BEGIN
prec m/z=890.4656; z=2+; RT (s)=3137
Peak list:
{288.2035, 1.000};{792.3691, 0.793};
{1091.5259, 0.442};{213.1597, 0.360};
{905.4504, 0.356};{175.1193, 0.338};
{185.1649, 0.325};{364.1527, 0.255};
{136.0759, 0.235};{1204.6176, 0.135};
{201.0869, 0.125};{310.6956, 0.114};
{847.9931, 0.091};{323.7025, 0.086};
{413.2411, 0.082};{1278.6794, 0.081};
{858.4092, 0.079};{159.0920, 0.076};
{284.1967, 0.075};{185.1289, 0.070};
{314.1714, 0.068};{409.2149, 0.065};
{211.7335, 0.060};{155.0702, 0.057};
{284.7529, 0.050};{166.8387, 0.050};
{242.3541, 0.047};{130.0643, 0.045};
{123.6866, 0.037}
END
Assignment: VIAEYIWIGGSGMDLR, probability 99%
PTMs: none; Formula: C81H126N20O23S; Monoisotopic mass: 1778.9025 Da; Precursor error: +7.9 ppm; Bond coverage: 9 of 15; Neutral mass: 1778.917 Da; Residues the ladder does not order: V1-I2, G9-D14
Assigned peaks: {"immonium Y": 136.0759, "immonium W": 159.0920, "y1": 175.1193, "int. IA": 185.1289, "a2": 185.1649, "int. AE": 201.0869, "b2": 213.1597, "b3": 284.1967, "y2": 288.2035, "int. IAE": 314.1714, "int. AEY": 364.1527, "b4": 413.2411, "y8": 792.3691, "y9": 905.4504, "y10": 1091.5259, "y11": 1204.6176}

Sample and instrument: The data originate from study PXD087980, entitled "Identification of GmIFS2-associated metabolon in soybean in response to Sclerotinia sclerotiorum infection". The sample comes from Glycine max. Recorded for this sample: strain: Williams 82; material: stem; genotype: GmIFS2-YFP transgenic; treatment: Sclerotinia sclerotiorum infection; extract: anti-GFP co-immunoprecipitation. The proteins underwent trypsin digestion. Instrument for these spectra: Q Exactive.